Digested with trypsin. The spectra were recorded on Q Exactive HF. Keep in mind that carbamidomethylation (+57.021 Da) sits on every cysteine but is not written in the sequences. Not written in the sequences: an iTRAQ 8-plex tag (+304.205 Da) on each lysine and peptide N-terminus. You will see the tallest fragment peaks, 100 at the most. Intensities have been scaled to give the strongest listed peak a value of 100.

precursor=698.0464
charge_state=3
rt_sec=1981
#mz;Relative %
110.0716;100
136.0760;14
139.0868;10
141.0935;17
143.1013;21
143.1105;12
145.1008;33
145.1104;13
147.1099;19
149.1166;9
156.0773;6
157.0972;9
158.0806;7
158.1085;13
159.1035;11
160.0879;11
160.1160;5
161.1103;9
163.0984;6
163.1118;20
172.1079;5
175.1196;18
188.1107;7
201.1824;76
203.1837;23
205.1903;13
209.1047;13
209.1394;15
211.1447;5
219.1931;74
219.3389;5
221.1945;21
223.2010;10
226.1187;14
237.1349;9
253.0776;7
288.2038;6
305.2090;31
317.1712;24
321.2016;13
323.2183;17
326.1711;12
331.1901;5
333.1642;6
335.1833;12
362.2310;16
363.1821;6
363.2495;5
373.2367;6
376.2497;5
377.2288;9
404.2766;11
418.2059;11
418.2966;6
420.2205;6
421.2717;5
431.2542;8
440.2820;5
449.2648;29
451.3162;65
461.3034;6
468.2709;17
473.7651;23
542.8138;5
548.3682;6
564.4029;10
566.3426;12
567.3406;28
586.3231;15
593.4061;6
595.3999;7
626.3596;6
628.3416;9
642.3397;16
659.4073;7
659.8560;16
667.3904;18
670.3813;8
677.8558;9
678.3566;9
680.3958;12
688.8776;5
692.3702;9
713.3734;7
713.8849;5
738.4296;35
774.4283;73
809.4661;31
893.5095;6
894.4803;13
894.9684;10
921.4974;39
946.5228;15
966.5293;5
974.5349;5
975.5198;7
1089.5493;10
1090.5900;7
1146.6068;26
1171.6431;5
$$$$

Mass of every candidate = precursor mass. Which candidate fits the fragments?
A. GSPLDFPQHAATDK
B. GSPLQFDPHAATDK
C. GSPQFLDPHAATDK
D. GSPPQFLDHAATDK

A, peptide GSPLDFPQHAATDK.

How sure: 99%
Annotated peaks:
mz,ion
110.0716,H immonium
774.4283,b5
451.3162,y1
921.4974,b6
738.4296,y4
809.4661,y5
449.2648,b2
1146.6068,b8
473.7651,y6(2+)
667.3904,y3
659.8560,y9(2+)
362.2310,b1
642.3397,b9(2+)
586.3231,y8(2+)
946.5228,y6
326.1711,internal-PLD
566.3426,y2
692.3702,parent-NH3(3+)
678.3566,b10(2+) isotope
677.8558,b10(2+)
431.2542,b2-H2O
659.4073,b4
713.3734,b11(2+)
421.2717,a2
1171.6431,y8